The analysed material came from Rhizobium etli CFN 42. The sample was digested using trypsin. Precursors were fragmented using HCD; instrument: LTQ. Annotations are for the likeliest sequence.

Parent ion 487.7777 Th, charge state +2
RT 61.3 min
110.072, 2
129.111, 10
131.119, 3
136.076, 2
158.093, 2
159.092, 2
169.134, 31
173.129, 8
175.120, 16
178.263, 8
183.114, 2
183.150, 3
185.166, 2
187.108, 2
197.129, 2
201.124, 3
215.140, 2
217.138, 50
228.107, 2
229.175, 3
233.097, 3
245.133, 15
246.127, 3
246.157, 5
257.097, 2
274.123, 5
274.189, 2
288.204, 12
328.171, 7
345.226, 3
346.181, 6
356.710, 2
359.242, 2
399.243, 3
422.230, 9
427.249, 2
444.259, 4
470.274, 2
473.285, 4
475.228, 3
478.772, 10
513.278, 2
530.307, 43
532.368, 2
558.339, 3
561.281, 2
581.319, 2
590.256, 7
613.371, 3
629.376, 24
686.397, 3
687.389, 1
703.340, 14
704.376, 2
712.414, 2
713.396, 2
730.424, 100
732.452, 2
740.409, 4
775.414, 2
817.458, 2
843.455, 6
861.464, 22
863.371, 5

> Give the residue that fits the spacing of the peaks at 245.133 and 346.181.
Observed difference: 101.048. Matching residue: threonine (T). Residue mass: 101.048.

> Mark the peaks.
y1 +R at 175.120, y2 +V at 274.189, y3 +A at 345.226, y4 +Q at 473.285, y5 +G at 530.307, y6 +V at 629.376, y7 +T at 730.424, y8 +M at 861.464, b2 +IM at 245.133, b3 +T at 346.181, y1-NH3 at 158.093, y5-NH3 at 513.278, y7-H2O at 712.414, y7-NH3 at 713.396, y7-H2O++ at 356.710, y8-H2O at 843.455, y8-H2O++ at 422.230, b3-H2O at 328.171, a2 at 217.138, prec-H2O++ at 478.772, internal TV-CO at 173.129, internal TV-H2O at 183.114, internal TV at 201.124, internal MT at 233.097

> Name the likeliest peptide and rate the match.
- IMTVGQAVR (prob. 0.99)
Further peaks fit a co-eluting peptide: LC[Carbamidomethyl]IDNDAR (2+, m/z 488.73): y2 at 246.157, b2 at 274.123, y4 at 475.228, y5 at 590.256, y6 at 703.340, y7 at 863.371